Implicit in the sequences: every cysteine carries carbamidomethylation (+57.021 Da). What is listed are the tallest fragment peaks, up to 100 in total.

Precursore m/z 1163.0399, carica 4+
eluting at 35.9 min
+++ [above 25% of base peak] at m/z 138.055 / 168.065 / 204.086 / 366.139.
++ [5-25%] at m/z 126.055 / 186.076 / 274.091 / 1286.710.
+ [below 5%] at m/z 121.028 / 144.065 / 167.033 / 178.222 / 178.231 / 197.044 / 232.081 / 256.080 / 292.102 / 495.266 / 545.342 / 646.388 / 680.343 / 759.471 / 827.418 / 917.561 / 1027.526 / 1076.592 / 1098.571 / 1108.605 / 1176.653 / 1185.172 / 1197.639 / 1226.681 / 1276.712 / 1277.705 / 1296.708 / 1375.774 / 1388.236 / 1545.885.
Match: TKQHGQFSLAVVSLN[Glycan:HexNAc5Hex6NeuAc1]ITSLGLR at M+1
How sure: probable, 90%
Mods: an N-glycan of composition HexNAc5Hex6NeuAc1 on N15; Bonds covered: 10 of 21; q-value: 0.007; Species: Homo sapiens; Observed mass: 4648.130 Da (M+1 peak); Order taken from the database: T1-H4, G5-Q6, S8-L9, S13-N15, S18-R22
Ion assignments:
* 138.055 = oxonium HexNAc fragment
* 144.065 = oxonium HexNAc fragment
* 168.065 = oxonium HexNAc-2H2O
* 186.076 = oxonium HexNAc-H2O
* 204.086 = oxonium HexNAc
* 274.091 = oxonium NeuAc-H2O
* 292.102 = oxonium NeuAc
* 366.139 = oxonium HexHexNAc
* 495.266 = b4
* 545.342 = y5
* 646.388 = y6
* 680.343 = b6
* 759.471 = y7
* 827.418 = b7
* 1027.526 = b9
* 1098.571 = b10
* 1185.172 = Y0++
* 1197.639 = b11
* 1286.710 = Y1++
* 1296.708 = b12
* 1388.236 = Y2++

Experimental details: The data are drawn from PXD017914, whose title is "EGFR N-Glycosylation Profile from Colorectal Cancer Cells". The biological source of the sample is Homo sapiens. Conditions of this sample: material: EGFR immunoprecipitate from colorectal cancer cells (in-gel digest); extract: EGFR immunoprecipitation, ~170 kDa gel band. Proteolytic enzyme: trypsin. Measured on Orbitrap Fusion (HCD).